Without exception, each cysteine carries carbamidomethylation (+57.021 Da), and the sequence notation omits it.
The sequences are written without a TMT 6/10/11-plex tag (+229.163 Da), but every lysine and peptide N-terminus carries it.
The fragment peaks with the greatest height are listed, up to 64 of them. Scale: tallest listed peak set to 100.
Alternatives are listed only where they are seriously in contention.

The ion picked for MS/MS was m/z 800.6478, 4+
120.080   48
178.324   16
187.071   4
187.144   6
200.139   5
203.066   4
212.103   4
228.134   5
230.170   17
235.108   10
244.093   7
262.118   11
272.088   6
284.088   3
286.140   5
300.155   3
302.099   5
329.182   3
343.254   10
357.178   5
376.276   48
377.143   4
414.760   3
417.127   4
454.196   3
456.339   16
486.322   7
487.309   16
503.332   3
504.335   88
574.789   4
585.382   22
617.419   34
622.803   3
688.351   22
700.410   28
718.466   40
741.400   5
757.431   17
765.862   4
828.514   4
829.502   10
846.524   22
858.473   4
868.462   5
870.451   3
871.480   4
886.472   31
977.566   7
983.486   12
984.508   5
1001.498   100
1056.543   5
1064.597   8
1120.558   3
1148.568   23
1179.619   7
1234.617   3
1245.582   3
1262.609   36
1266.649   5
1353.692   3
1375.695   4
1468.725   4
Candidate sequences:
1. LLEDGEDFNLGDALDSSN[+0.9840]SMQTIQK (98%)
Calculated mass: 3198.5644 Da | Mass error: -0.7 ppm | Share of listed intensity explained: 87% | Backbone bonds with an ion: 21 of 24 | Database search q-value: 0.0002 | Protein: Keratin, type I cytoskeletal 18 (KRT18, P05783) | Residues: 383-407 | Organism: Homo sapiens | Stretches of unproven order: G11-L14
Interpreted peaks: 120.080 [imm(F)], 187.071 [internal-GE], 200.139 [internal-NL-CO], 203.066 [internal-DS], 228.134 [internal-NL], 230.170 [tag ion], 244.093 [internal-GDA], 262.118 [internal-FN], 284.088 [internal-EDG-H2O], 286.140 [internal-LGD], 300.155 [internal-DAL], 302.099 [internal-EDG], 343.254 [b1], 357.178 [internal-LGDA], 376.276 [y1], 377.143 [internal-DFN], 414.760 [y5-H2O++], 417.127 [internal-DGED], 456.339 [b2], 486.322 [y2-H2O], 487.309 [y2-NH3], 504.335 [y2], 585.382 [b3], 617.419 [y3], 700.410 [b4], 718.466 [y4], 757.431 [b5], 828.514 [y5-H2O], 829.502 [y5-NH3], 846.524 [y5], 858.473 [a6], 868.462 [b6-H2O], 886.472 [b6], 977.566 [y6], 983.486 [b7-H2O], 1001.498 [b7], 1064.597 [y7], 1148.568 [b8], 1179.619 [y8], 1234.617 [a9], 1245.582 [b9-NH3], 1262.609 [b9], 1266.649 [y9], 1353.692 [y10], 1375.695 [b10], 1468.725 [y11]

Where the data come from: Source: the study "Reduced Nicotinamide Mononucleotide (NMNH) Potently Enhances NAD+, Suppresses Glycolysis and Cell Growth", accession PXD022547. Sample from Homo sapiens. Recorded for this sample: material: cultured cells. For digestion, trypsin was used. The spectra come from Orbitrap Fusion Lumos, and fragmentation was by HCD.